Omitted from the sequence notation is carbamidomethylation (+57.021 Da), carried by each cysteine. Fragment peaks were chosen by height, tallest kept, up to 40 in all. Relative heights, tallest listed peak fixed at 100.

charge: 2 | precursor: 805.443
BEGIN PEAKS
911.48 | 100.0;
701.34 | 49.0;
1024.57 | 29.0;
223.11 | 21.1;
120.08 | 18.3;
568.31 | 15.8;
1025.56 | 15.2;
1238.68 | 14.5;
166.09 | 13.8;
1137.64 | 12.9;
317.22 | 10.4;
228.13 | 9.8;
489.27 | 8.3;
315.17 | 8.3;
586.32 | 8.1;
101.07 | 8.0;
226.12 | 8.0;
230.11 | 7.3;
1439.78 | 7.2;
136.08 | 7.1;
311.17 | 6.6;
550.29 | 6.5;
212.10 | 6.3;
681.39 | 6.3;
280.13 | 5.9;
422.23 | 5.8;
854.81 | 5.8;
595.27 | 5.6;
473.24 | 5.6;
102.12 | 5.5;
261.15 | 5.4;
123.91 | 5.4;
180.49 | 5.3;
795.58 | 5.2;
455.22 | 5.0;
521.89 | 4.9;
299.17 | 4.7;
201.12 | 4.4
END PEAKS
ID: GSVQTLLPLPDGDGIK
Match confidence: probable, 90%
Other candidates: nothing close
Mods: none | Monoisotopic mass: 1608.8723 Da | Share of listed intensity explained: 67% | Backbone bonds with an ion: 7 of 15 | Observed mass: 1608.871 Da
Fragment annotation:
ion	m/z
y9	911.48
y7	701.34
y10	1024.57
b6-H2O	568.31
y12	1238.68
y11	1137.64
y3	317.22
internal-VQ	228.13
y5	489.27
internal-SVQ	315.17
b6	586.32
imm. Q	101.07
b3-H2O	226.12
internal-QT	230.11
internal-QT-H2O	212.10
b7-H2O	681.39
internal-PLPDGD	595.27
b5	473.24
b5-H2O	455.22

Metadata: Enzyme: trypsin. Measured on Q Exactive HF (HCD).